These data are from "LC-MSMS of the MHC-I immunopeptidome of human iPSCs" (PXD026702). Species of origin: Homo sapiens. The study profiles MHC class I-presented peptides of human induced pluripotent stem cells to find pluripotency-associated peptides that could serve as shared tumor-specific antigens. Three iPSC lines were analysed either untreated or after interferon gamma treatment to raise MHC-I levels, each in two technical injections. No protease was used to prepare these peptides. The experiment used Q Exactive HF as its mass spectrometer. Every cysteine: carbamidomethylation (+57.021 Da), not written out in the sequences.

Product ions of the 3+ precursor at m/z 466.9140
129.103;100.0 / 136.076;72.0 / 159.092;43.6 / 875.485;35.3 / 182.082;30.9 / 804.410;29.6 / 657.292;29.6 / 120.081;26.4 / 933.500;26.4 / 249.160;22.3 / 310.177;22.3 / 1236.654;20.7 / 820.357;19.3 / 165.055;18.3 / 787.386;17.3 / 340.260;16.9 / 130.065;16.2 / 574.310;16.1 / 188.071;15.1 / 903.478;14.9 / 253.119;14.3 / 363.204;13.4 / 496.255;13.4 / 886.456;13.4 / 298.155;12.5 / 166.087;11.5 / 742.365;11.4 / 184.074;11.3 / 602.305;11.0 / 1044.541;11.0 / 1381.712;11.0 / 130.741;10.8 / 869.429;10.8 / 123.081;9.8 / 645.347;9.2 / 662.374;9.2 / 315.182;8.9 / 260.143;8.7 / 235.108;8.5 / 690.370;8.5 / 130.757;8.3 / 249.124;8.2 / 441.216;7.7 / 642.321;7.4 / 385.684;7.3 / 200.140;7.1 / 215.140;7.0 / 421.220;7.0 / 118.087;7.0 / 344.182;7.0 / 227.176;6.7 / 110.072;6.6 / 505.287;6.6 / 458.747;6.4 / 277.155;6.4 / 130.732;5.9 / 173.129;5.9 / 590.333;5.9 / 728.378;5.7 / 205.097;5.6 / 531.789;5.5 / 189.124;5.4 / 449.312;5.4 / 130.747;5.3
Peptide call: RKYGNANVWKY (firm, 98%)
PTMs: none; Elemental formula: C65H95N19O16; Monoisotopic mass: 1397.7204 Da; Mass error: -0.2 ppm; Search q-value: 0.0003; Order taken from the database: R1-G4, N5-A6
Marked peaks:
imm Y	136.076
imm W	159.092
a8	875.485
y1	182.082
b7	804.410
y2	310.177
b7-NH3	787.386
b8	903.478
y3	496.255
b8-NH3	886.456
b5-NH3	602.305
a6	662.374
b6	690.370
b4	505.287